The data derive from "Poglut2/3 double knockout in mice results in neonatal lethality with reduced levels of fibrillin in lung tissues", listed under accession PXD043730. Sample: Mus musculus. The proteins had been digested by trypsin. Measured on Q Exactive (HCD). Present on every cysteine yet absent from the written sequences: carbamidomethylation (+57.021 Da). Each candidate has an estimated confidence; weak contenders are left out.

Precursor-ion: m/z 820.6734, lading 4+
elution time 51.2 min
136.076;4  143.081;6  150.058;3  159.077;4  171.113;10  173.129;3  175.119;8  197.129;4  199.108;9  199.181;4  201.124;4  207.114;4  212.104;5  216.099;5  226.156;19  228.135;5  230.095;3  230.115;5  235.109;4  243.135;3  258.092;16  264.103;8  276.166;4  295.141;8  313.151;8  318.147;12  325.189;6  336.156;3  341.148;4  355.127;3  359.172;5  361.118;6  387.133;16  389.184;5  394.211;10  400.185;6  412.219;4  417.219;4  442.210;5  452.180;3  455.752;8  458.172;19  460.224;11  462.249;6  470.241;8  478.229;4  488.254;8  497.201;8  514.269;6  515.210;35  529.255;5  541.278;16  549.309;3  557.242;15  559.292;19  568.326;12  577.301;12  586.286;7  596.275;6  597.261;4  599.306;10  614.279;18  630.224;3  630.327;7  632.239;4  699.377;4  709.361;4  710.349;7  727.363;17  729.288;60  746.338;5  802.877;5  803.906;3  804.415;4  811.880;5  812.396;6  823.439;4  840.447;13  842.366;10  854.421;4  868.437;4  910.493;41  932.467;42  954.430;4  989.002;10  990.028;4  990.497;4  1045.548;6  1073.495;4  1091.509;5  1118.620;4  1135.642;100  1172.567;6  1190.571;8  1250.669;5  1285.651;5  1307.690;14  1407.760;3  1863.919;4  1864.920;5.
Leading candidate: AASFTVPTNSDVLLPCEAVGDPKPTIHWTR
How sure: confident
Mods: only the fixed ones | Formula: C146H227N39O45S | Monoisotopic mass: 3278.6394 Da | Cleavages seen: 16 of 29 | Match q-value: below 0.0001 | From protein: Immunoglobulin superfamily member 10 (Igsf10, Q3V1M1) | Taxon: Mus musculus | Residues the ladder does not order: F4-T5, P7-D11, P15-V19, P22-K23, P24-I26
Fragment matches: 143.081: b2 | 175.119: y1 | 212.104: b3-H2O | 228.135: internal-AVG | 230.115: b3 | 276.166: y2 | 295.141: internal-PTN-H2O | 313.151: internal-PTN | 318.147: internal-SFT-H2O | 336.156: internal-SFT | 359.172: b4-H2O | 361.118: internal-CEA | 387.133: internal-PCE | 400.185: internal-PTNS | 412.219: internal-VPTN | 455.752: y7++ | 458.172: internal-PCEA | 460.224: b5-H2O | 462.249: y3 | 478.229: b5 | 515.210: internal-PTNSD | 549.309: a6 | 557.242: internal-PCEAV | 559.292: b6-H2O | 568.326: y9++ | 577.301: b6 | 599.306: y4 | 614.279: internal-PTNSDV | 910.493: y7 | 932.467: y16++ | 989.002: y17++ | 1045.548: y18++ | 1073.495: b11-H2O | 1091.509: b11 | 1118.620: y9-NH3 | 1135.642: y9 | 1172.567: b12-H2O | 1190.571: b12 | 1250.669: y10 | 1285.651: b13-H2O | 1307.690: y11 | 1863.919: y16 | 1864.920: y16 M+1